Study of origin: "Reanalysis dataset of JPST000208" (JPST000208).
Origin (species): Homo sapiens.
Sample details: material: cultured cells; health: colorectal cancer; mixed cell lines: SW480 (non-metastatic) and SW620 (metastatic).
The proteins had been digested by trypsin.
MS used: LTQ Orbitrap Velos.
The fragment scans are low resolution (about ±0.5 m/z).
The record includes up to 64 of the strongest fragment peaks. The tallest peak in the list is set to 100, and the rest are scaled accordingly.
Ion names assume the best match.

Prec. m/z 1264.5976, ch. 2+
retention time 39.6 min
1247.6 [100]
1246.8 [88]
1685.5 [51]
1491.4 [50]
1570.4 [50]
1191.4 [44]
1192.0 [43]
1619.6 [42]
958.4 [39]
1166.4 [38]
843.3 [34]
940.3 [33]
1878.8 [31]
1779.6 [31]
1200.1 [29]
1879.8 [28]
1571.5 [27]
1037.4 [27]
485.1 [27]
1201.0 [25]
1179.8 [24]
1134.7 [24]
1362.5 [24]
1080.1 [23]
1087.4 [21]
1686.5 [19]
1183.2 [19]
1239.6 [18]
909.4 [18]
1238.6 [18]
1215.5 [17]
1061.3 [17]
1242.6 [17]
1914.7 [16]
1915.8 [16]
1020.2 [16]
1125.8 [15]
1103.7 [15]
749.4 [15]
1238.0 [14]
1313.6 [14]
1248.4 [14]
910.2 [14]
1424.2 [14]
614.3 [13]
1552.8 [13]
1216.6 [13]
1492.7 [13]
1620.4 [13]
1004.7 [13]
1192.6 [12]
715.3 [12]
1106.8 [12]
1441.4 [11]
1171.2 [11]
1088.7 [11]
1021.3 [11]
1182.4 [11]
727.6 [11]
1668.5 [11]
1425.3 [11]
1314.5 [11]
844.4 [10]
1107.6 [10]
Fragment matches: y7 (909.4) | y8 (1037.4) | y9 (1166.4) | y11 (1441.4) | y13 (1685.5) | y15 (1914.7) | y17^2+ (1080.1) | b5 (485.1) | b6 (614.3) | b7 (715.3) | b9 (958.4) | b10 (1087.4) | b11 (1215.5) | b12 (1362.5) | b13 (1491.4) | b14 (1619.6) | b15 (1779.6) | b16 (1878.8) | b20^2+ (1191.4) | y8-NH3 (1020.2) | b9-H2O (940.3) | b8 or y13^2+ (843.3) | y8-NH3 isotope (1021.3) | b11 isotope (1216.6) | y13 isotope (1686.5) | b16 isotope (1879.8) | y15 isotope (1915.8)
Proposed sequence: LGKADETKDEQFEQC(cam)VQNFNK
Conf.: firm
Modified residues: carbamidomethylation on C15
Molecular formula: C107H166N30O39S
Calculated mass: 2527.1649 Da
Precursor mass error: +6.2 ppm
Explained intensity: 47%
Source protein: Myc box-dependent-interacting protein 1 (BIN1, O00499)
Residues: 33-53
Species: Homo sapiens
Residues the ladder does not order: L1-A4, Q17-N20